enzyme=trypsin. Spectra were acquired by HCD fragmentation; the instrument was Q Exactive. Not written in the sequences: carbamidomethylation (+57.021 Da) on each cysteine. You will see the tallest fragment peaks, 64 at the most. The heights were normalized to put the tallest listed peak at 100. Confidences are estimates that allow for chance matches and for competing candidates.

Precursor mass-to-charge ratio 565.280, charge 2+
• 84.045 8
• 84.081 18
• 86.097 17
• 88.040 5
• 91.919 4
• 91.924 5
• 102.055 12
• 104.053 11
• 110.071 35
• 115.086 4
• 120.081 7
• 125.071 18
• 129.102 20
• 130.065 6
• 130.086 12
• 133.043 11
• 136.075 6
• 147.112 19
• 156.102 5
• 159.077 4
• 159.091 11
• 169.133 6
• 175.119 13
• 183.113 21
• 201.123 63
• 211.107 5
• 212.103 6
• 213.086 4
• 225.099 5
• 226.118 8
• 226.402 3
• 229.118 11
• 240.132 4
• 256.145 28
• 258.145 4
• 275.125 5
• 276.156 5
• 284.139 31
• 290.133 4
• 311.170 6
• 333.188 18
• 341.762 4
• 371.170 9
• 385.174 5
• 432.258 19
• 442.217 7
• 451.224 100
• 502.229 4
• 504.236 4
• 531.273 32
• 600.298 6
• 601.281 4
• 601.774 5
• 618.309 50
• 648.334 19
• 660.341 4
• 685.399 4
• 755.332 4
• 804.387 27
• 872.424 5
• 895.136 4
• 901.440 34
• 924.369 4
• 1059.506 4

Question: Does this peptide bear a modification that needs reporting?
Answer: The answer is no.

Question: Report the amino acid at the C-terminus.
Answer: K, that is, lysine.

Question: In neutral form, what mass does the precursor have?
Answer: The calculation (m/z − 1.00728) × 2 returns 1128.545 Da.

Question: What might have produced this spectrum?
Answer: EVPWSPSAEK
Chance of being right: 0.99

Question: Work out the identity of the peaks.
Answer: 451.224 (y8++), 201.123 (a2), 618.309 (y6), 901.440 (y8), 531.273 (y5), 284.139 (internal PW), 256.145 (internal PW-CO), 804.387 (y7), 129.102 (y1-H2O), 147.112 (y1), 84.081 (immonium K-NH3), 130.086 (y1-NH3), 102.055 (a1), 229.118 (b2), 159.091 (immonium W), 371.170 (internal PWS), 84.045 (immonium E-H2O), 442.217 (y8-H2O++), 600.298 (y6-H2O), 276.156 (y2), 385.174 (internal PSAE), 211.107 (b2-H2O), 159.077 (internal SA), 258.145 (y2-H2O), 601.281 (y6-NH3)

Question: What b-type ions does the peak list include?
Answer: b2.

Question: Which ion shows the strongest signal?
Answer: m/z 451.224, ion y8++, the last 8 residues (PWSPSAEK), charge 2+.

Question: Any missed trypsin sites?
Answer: No missed sites.

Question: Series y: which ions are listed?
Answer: y1, y2, y5, y6, y7 and y8.